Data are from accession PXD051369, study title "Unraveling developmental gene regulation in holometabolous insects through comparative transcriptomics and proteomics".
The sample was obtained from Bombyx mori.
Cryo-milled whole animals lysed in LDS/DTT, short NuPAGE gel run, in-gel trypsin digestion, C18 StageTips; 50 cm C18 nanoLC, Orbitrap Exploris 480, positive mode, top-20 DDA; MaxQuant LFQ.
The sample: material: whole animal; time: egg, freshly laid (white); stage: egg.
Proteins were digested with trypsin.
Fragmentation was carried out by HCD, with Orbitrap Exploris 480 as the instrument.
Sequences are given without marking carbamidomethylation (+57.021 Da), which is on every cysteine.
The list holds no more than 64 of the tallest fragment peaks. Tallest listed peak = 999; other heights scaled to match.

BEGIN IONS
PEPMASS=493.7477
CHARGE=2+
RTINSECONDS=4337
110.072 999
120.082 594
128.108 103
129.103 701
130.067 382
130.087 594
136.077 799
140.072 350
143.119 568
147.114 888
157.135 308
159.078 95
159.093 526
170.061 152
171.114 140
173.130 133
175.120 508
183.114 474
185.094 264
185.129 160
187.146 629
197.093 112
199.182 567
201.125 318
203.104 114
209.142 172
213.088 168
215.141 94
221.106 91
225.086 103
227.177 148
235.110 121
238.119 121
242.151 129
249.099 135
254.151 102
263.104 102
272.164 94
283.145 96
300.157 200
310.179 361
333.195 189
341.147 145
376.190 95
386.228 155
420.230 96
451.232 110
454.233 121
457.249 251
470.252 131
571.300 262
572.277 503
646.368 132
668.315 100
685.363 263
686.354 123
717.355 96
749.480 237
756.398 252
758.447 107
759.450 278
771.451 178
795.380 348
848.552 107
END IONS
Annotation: 120.08 = imm F, 129.10 = y1-H2O, 130.09 = y1-NH3, 136.08 = imm Y, 147.11 = y1, 203.10 = a2, 213.09 = b2-H2O, 300.16 = int ALD, 310.18 = y2, 376.19 = int LDF, 457.25 = y3, 572.28 = y4, 685.36 = y5, 756.40 = y6
Proposed sequence: ETALDFYK (99%)
Precursor mass error: +5.3 ppm | Explained intensity: 34% | Bond coverage: 6 of 7